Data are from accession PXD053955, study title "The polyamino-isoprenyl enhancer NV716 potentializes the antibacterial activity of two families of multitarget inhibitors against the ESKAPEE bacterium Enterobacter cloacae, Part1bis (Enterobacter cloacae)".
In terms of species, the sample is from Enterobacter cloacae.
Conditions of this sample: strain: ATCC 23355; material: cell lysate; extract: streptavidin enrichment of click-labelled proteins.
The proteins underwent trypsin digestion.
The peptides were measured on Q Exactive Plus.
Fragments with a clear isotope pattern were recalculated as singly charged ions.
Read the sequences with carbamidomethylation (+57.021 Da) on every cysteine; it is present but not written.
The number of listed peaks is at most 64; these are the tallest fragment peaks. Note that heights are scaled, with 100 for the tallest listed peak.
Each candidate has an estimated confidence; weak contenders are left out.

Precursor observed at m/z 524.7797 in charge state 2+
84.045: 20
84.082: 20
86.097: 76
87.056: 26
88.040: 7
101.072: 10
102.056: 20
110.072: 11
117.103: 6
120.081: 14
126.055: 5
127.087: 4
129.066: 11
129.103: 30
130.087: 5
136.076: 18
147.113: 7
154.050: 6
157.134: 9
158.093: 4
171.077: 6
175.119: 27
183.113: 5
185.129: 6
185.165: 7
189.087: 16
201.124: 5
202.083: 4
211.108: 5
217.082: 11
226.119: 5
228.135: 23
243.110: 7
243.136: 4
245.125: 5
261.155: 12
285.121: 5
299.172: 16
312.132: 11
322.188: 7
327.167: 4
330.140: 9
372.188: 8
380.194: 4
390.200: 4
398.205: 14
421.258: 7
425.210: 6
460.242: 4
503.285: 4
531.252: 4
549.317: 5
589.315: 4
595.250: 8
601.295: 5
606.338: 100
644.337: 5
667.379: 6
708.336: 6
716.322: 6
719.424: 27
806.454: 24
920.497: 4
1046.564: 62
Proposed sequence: AGNSIGQVFR 0.99
Mods: none | Molecular formula: C45H73N15O14 | Protein's organism: Enterobacter cloacae
Labelled peaks:
84.045 imm Q-NH3
86.097 imm L/I
87.056 imm N
101.072 a2
120.081 imm F
129.066 b2
158.093 y1-NH3
175.119 y1
183.113 int SI-H2O
201.124 int SI
202.083 int NS
228.135 int QV
243.110 b3
299.172 int IGQ
312.132 b4-H2O
322.188 y2
330.140 b4
372.188 int GNSI
421.258 y3
549.317 y4
589.315 y5-NH3
606.338 y5
719.424 y6
806.454 y7
920.497 y8